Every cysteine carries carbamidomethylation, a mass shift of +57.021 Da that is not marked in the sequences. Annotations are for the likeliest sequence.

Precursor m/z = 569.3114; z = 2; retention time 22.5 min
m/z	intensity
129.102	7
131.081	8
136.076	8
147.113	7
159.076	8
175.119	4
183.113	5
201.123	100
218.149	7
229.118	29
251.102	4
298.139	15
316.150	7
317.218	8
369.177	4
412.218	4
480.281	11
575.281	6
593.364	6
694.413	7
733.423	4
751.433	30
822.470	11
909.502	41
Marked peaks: 129.10 [y1-H2O]; 131.08 [internal-SA-CO]; 136.08 [Y immonium]; 147.11 [y1]; 159.08 [internal-SA]; 201.12 [a2]; 218.15 [y2]; 229.12 [b2]; 298.14 [b3-H2O]; 316.15 [b3]; 317.22 [y3]; 369.18 [b4-H2O]; 480.28 [y4]; 593.36 [y5]; 694.41 [y6]; 733.42 [y7-H2O]; 751.43 [y7]; 822.47 [y8]; 909.50 [y9]
Top hit: DLSAGTLYVAK (99%)
Elemental formula: C51H84N12O17
Calculated mass: 1136.6077 Da
Precursor error: +0.4 ppm
Bonds covered: 9 of 10
Measured neutral mass: 1136.608 Da

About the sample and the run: Sample conditions: material: biological traces on historical clothing; extract: SDS-PAGE single band, trypsin digest. The protease used was trypsin. The instrument was Orbitrap Astral.